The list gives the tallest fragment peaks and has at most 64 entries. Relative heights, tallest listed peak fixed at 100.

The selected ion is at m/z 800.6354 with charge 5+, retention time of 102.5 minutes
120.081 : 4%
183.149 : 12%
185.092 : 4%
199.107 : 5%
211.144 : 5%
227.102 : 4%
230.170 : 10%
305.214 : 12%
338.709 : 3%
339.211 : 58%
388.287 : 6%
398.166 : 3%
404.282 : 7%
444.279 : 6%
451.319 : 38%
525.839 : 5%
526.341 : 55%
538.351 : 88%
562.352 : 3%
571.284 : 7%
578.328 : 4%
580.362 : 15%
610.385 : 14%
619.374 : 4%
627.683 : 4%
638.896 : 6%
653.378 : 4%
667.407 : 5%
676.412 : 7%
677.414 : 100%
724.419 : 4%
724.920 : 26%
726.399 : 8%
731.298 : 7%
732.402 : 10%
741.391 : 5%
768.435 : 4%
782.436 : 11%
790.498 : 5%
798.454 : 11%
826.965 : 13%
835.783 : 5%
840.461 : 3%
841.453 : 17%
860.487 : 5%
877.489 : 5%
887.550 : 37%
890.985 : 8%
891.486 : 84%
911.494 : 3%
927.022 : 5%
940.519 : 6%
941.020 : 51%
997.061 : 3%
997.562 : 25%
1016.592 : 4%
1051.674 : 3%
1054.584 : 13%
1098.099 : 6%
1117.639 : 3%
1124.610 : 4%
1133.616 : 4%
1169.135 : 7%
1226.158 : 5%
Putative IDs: {"[TMTpro]-VGGTK[TMTpro]PAGGDFGEVLNSAANASATTTEPLPEK[TMTpro]": 0.99}
PTMs: a TMTpro tag on the N-terminus, a TMTpro tag on K5 and a TMTpro tag on K32
Elemental formula: C156[13C]21H287N39[15N]6O58
Error: -0.3 ppm
Share of listed intensity explained: 72%
Cleavages seen: 24 of 31
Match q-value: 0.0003
Protein match: Tumor protein D52 (TPD52, P55327)
Protein positions: 188-219
Protein's organism: Homo sapiens
Precursor neutral mass: 3998.141 Da
Fragment ions:
- imm. F, 120.081
- PL-CO internal, 183.149
- EP-CO internal, 199.107
- PL internal, 211.144
- EP internal, 227.102
- whole tag, 305.214
- y3^2, 339.211
- PAGGD internal, 398.166
- b1, 404.282
- y5^2, 444.279
- y1, 451.319
- b5^2, 526.341
- y2-H2O, 562.352
- y2, 580.362
- b7^2, 610.385
- b4, 619.374
- b8^2, 638.896
- b9^2, 667.407
- y3, 677.414
- b10^2, 724.920
- y4, 790.498
- b11^2, 798.454
- b12^2, 826.965
- y5, 887.550
- b13^2, 891.486
- b14^2, 941.020
- b15^2, 997.562
- y6, 1016.592
- b5, 1051.674
- b16^2, 1054.584
- b17^2, 1098.099
- y7, 1117.639
- b18-H2O^2, 1124.610
- b18^2, 1133.616
- b19^2, 1169.135
- b20^2, 1226.158

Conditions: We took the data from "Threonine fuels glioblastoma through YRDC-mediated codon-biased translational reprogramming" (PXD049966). Taxon: Homo sapiens. The sample: strain: GSC456; material: glioblastoma stem cells; health: glioblastoma; fraction: 04. The protease here was trypsin. Acquisition details: instrument Orbitrap Fusion Lumos, fragmentation HCD.